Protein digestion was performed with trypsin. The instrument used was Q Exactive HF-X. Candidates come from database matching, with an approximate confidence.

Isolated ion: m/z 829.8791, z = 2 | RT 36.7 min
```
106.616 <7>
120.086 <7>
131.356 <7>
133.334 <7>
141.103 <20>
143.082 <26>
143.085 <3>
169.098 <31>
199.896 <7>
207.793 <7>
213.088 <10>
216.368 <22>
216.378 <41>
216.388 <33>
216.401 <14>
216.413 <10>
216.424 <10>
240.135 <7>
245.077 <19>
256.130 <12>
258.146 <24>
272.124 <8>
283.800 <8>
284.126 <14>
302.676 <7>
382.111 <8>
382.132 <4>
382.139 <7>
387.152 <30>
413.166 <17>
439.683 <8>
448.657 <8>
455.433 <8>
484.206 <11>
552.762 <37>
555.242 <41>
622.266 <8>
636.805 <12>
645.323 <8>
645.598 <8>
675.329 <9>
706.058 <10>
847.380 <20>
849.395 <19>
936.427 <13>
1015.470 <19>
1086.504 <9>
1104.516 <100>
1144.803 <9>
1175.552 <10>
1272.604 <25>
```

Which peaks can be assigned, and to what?
258.146 (y(3) +PAA) | 675.329 (y(7)) | 849.395 (y(9) +SS) | 936.427 (y(10) +S) | 1104.516 (y(12) +PA) | 552.762 (y(12)²⁺) | 1175.552 (y(13) +A) | 1272.604 (y(14) +P) | 636.805 (y(14)²⁺) | 143.082 (b(2) +AA) | 272.124 (b(3) +E) | 387.152 (b(4) +D) | 484.206 (b(5) +P) | 555.242 (b(6) +A) | 240.135 (y(3)-H2O) | 1086.504 (y(12)-H2O) | 141.103 (PA-CO internal) | 169.098 (PA internal) | 213.088 (DP internal) | 245.077 (ED internal) | 256.130 (PAS internal) | 284.126 (DPA internal) | 413.166 (AEDP internal)

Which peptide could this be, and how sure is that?
* AAEDPAPASSSSKDSPAA: 0.99